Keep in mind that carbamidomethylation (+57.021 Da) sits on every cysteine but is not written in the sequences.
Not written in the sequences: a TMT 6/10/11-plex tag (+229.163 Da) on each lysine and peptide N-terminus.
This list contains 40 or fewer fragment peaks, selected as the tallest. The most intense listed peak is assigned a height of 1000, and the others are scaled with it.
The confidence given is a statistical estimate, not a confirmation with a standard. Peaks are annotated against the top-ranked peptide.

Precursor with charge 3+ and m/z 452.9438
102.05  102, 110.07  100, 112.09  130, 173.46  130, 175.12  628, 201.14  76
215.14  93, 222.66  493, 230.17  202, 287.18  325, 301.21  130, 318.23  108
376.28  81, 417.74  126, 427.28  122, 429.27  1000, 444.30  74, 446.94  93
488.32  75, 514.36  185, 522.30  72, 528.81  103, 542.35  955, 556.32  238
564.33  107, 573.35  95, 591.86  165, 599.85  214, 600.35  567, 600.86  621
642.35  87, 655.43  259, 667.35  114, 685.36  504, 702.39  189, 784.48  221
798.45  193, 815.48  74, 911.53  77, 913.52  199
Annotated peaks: y(1) +R = 175.12 | y(3) +LR = 444.30 | y(3)(2+) = 222.66 | y(4) +E = 573.35 | y(4)(2+) = 287.18 | y(5) +E = 702.39 | y(6) +L = 815.48 | y(8)(2+) +QL = 528.81 | b(1) +A = 301.21 | b(2) +Q = 429.27 | b(3) +L = 542.35 | b(4) +L = 655.43 | b(5) +E = 784.48 | b(6) +E = 913.52 | b(8)(2+) +LR = 591.86 | y(3)-NH3 = 427.28 | y(4)-NH3 = 556.32 | y(5)-NH3 = 685.36 | y(6)-NH3 = 798.45 | y(7)-NH3 = 911.53 | a(3) = 514.36 | prec-H2O(3+) = 446.94 | immonium E = 102.05 | immonium R-NH3 = 112.09 | cleaved tag = 230.17
Leading candidate: AQLLEELRR (secure, 99%)
Mods: only the fixed ones
Formula: C56[13C]4H106N17[15N]O17
Monoisotopic mass: 1355.8088 Da
Error: +0.6 ppm
Bonds covered: 7 of 8
Protein match: Probable thioesterase PNKD (PNKD, Q8N490)
Residues: 369-377
Organism: Homo sapiens
Neutral mass: 1355.810 Da
Stretches of unproven order: L7-R8

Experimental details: Sample source (organism): Homo sapiens. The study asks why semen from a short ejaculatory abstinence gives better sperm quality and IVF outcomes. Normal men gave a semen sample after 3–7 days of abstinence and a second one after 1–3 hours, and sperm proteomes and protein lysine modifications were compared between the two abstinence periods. The sample: material: sperm from semen; clinical group: normal. Protease used: trypsin. How were the spectra acquired? On Orbitrap Fusion, using HCD.